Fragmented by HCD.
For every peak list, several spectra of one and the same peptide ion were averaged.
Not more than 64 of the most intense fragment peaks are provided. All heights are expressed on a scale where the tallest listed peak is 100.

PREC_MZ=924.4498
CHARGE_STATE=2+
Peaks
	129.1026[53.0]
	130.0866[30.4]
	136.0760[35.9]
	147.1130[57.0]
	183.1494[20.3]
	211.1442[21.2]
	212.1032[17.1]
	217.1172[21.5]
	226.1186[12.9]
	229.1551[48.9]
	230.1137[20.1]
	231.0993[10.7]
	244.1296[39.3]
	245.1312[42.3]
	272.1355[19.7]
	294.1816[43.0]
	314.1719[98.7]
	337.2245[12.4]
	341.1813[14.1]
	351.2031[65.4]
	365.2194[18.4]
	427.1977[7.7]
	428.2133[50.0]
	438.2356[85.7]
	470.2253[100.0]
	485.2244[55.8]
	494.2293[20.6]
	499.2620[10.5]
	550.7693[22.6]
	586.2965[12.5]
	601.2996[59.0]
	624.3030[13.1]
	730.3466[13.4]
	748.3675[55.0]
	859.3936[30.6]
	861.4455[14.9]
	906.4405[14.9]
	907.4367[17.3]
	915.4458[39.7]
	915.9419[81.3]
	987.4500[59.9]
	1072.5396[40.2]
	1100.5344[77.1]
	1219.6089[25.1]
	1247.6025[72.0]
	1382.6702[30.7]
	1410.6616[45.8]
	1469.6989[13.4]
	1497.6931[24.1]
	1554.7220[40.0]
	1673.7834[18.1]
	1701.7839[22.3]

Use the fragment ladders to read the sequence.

Precursor m/z 924.4498, charge 2+, neutral mass 1846.885 Da.

y series, read from the C-terminus, beginning at water plus a proton (19.018):
y1 147.1130: +128.0952 = K
y2 294.1816: +147.0686 = F
y3 351.2031: +57.0215 = G
y4 438.2356: +87.0325 = S
y5 601.2996: +163.0640 = Y
y6 748.3675: +147.0679 = F
y7 861.4455: +113.0780 = L/I
From the end of the y ladder to the whole peptide (MH+): 986.45 = an unread stretch

b-ion series, N-terminus onward, starting at 1.007 (a proton):
b2 272.1355: +271.1282 = possibly D + R (order not shown)
b4 499.2620: +227.1265 = possibly A + R, or L/I + N, or Q + V (order not shown)
b5 586.2965: +87.0345 = S
b7 730.3466: +144.0501 = possibly G + S (order not shown)
b8 859.3936: +129.0470 = E
b9 987.4500: +128.0564 = Q
b10 1100.5344: +113.0844 = L/I
b11 1247.6025: +147.0681 = F
b12 1410.6616: +163.0591 = Y
b13 1497.6931: +87.0315 = S
b14 1554.7220: +57.0289 = G
b15 1701.7839: +147.0619 = F
Subtracting water and the last b ion from MH+: 128.10 = K

The steps fix <271.1282><227.1265>S<144.0501>EQLFYSGFK, where a mass stands for residues that they leave open. Leu and Ile weigh the same, so both are written L.

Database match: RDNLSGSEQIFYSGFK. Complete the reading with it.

271.1282 = RD (calculated 271.128)
227.1265 = NL (calculated 227.127)
144.0501 = GS (calculated 144.053)
Peptide mass: 1846.885 Da (calculated).

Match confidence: 99%
Annotation: y1 (147.11) | y2 (294.18) | y3 (351.20) | y4 (438.24) | y5 (601.30) | y6 (748.37) | y7 (861.45) | b2 (272.14) | b4 (499.26) | b5 (586.30) | b7 (730.35) | b8 (859.39) | b9 (987.45) | b9++ (494.23) | b10 (1100.53) | b10++ (550.77) | b11 (1247.60) | b11++ (624.30) | b12 (1410.66) | b13 (1497.69) | b14 (1554.72) | b15 (1701.78) | y1-H2O (129.10) | y1-NH3 (130.09) | y15-H2O (1673.78) | b9-H2O++ (485.22) | a10 (1072.54) | a11 (1219.61) | a12 (1382.67) | a13 (1469.70) | parent-H2O++ (915.45) | parent-NH3++ (915.94) | Y immonium (136.08)